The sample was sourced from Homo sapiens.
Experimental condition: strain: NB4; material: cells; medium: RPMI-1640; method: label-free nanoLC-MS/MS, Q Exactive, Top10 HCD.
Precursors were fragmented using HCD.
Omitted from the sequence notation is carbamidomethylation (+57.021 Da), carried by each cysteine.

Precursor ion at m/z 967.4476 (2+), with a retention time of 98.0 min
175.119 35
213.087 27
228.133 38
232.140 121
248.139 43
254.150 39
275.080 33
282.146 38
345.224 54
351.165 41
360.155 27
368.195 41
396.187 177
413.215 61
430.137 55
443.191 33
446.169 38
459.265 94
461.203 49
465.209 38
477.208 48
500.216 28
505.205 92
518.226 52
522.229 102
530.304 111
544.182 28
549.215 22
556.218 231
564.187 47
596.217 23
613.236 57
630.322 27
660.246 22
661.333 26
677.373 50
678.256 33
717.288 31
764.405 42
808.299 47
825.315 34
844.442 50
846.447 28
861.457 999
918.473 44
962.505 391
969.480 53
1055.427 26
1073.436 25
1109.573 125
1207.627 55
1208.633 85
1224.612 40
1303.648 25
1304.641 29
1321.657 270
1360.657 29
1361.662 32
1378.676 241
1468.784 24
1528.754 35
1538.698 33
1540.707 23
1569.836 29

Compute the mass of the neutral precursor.
Neutral mass: 1932.881 Da; formula: (m/z − 1.00728) × 2.

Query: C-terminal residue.
Arginine, symbol R.

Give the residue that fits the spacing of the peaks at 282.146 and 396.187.
Observed 114.041, residue mass 114.043, matched to asparagine (N).

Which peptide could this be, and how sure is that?
[Gln->pyro-Glu]-QGINCGPDFTPSFANLGR
ID confidence: confident

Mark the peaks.
175.119 y(1) | 232.140 y(2) | 345.224 y(3) | 459.265 y(4) | 530.304 y(5) | 677.373 y(6) | 764.405 y(7) | 861.457 y(8) | 962.505 y(9) | 1109.573 y(10) | 1224.612 y(11) | 1321.657 y(12) | 661.333 y(12)(2+) | 1378.676 y(13) | 1538.698 y(14) | 282.146 b(3) | 396.187 b(4) | 556.218 b(5) | 613.236 b(6) | 825.315 b(8) | 1073.436 b(10) | 1303.648 y(12)-H2O | 1360.657 y(13)-H2O | 596.217 b(6)-NH3 | 808.299 b(8)-NH3 | 1055.427 b(10)-H2O | 254.150 a(3) | 368.195 a(4) | 213.087 internal PD | 228.133 internal IN | 275.080 internal NC | 360.155 internal PDF | 430.137 internal CGPD | 461.203 internal PDFT | 630.322 internal PSFANL | 1304.641 y(12)-H2O M+1 | 1361.662 y(13)-H2O M+1

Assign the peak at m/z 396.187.
Peak at m/z 396.187, assigned b(4): the first 4 residues (QGIN), charge 1+.

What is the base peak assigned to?
The ion at m/z 861.457 is y(8), corresponding to the last 8 residues (PSFANLGR), charge 1+.